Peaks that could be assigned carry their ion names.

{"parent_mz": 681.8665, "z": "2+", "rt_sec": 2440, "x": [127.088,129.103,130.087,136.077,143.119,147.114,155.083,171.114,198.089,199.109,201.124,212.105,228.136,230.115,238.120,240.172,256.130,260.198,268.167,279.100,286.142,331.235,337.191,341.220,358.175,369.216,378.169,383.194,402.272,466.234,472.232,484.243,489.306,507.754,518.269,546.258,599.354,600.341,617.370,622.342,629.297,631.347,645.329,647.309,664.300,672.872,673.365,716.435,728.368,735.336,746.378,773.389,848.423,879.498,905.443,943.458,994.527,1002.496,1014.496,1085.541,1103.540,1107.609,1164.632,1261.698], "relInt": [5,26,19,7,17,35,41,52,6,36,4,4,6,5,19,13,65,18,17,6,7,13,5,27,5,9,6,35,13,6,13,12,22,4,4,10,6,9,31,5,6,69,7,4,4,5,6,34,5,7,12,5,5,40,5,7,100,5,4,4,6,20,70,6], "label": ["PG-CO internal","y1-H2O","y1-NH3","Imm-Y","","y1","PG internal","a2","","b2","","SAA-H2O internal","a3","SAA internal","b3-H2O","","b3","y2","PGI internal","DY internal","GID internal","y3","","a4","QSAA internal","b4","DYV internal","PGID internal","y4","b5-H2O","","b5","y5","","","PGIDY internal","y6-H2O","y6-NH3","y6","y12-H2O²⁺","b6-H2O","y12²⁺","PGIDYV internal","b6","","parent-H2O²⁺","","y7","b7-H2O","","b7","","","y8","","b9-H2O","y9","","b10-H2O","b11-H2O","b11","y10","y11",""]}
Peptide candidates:
#1 TPGIDYVQSAALK (prob. 0.99)
Monoisotopic mass: 1361.7191 Da
Cleavages seen: 12 of 12
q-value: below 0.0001
Taxon: Trichoplusia ni
Observed mass: 1361.718 Da
Order not shown by the fragments: none

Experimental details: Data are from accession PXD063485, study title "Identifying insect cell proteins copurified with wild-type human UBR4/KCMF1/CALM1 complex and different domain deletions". Sampled organism(s): Trichoplusia ni. Conditions of this sample: strain: High Five cells; material: purified recombinant human UBR4/KCMF1/CALM1 complex with copurified insect proteins; extract: HisTrap affinity and size-exclusion purification. Digest: trypsin. Spectra from Orbitrap Exploris 480, fragmentation method HCD.